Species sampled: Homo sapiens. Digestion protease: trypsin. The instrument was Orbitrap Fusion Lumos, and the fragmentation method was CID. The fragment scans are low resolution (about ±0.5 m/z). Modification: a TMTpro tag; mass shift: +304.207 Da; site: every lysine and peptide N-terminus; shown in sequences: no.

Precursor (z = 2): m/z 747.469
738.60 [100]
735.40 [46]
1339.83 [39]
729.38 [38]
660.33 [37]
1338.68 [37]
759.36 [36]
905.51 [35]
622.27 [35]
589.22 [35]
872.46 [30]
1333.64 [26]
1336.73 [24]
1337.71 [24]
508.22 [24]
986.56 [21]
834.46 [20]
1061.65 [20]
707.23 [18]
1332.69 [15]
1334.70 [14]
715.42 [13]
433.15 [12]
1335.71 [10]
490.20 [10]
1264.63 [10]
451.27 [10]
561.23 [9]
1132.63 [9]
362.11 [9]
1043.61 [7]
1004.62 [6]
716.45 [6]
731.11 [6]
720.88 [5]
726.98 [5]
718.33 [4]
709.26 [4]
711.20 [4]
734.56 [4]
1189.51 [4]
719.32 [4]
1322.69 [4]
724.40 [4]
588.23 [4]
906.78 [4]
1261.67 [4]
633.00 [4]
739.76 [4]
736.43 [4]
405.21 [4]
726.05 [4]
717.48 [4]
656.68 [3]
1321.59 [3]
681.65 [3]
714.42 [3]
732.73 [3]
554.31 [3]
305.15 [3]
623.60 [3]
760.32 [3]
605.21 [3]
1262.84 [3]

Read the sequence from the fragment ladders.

Converting the precursor at m/z 747.469 (2+) to neutral mass gives 1492.923 Da.

y series, C-terminal end first, starting from the mass of water plus a proton (19.018):
y1 451.27: +432.25 = K(+304.21)
y2 508.22: +56.95 = G
y3 622.27: +114.05 = N
y4 735.40: +113.13 = L/I
y5 834.46: +99.06 = V
y6 905.51: +71.05 = A
y7 1004.62: +99.11 = V
y8 1061.65: +57.03 = G
y9 1132.63: +70.98 = A
End of the y ladder to MH+: 361.30 = G with the terminal +304.21

b ladder as read from the N-terminus, with a proton (1.007) as the base:
b1 362.11: +361.10 = G with the terminal +304.21
b2 433.15: +71.04 = A
b3 490.20: +57.05 = G
b4 589.22: +99.02 = V
b5 660.33: +71.11 = A
b6 759.36: +99.03 = V
b7 872.46: +113.10 = L/I
b8 986.56: +114.10 = N
Subtract the last b ion from the whole peptide (MH+, less water): 489.36 = a mass that would fit G + K(+304.21)

Matched to GAGVAVLNGK, 1492.922 Da calc. The masses do not tell L from I, so that choice is not read from the ladders.

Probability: 99%
Fragment annotation: 362.11 [b1] | 405.21 [a2] | 433.15 [b2] | 451.27 [y1] | 490.20 [b3] | 508.22 [y2] | 561.23 [a4] | 589.22 [b4] | 605.21 [y3-NH3] | 622.27 [y3] | 660.33 [b5] | 718.33 [y4-NH3] | 735.40 [y4] | 736.43 [y4 isotope] | 738.60 [precursor-H2O²⁺] | 759.36 [b6] | 760.32 [b6 isotope] | 834.46 [y5] | 872.46 [b7] | 905.51 [y6] | 986.56 [b8] | 1004.62 [y7] | 1061.65 [y8] | 1132.63 [y9]